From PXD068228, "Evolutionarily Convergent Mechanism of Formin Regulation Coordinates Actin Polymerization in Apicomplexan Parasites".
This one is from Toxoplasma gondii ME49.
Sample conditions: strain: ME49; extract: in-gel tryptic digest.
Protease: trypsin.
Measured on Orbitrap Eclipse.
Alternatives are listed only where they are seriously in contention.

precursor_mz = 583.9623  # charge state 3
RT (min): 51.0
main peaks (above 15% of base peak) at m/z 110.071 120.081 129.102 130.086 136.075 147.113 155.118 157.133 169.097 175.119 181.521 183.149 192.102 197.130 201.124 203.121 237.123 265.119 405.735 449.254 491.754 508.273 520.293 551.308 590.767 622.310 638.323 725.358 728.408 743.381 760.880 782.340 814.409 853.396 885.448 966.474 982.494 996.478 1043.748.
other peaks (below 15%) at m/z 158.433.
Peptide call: YTPITHALAC[Carbamidomethyl]GGM[Oxidation]TLK
Estimated confidence: fairly confident, 90%
Other contenders: none
Precursor error: +3.5 ppm | Backbone bonds with an ion: 7 of 15 | Protein match: DEAD/DEAH box RNA helicase family protein (TGME49_219200, S8EN05) | Residues: 334-349 | Observed mass: 1748.865 Da | Order taken from the database: Y1-T2, P3-I4, T5-A7, C10-G12, M13-L15
Assignments:
147.113 y1
508.273 y4
782.340 y7
853.396 y8
966.474 y9
638.323 y12²⁺
743.381 y14²⁺
265.119 b2
129.102 y1-H2O
130.086 y1-NH3
237.123 a2
110.071 immonium H
136.075 immonium Y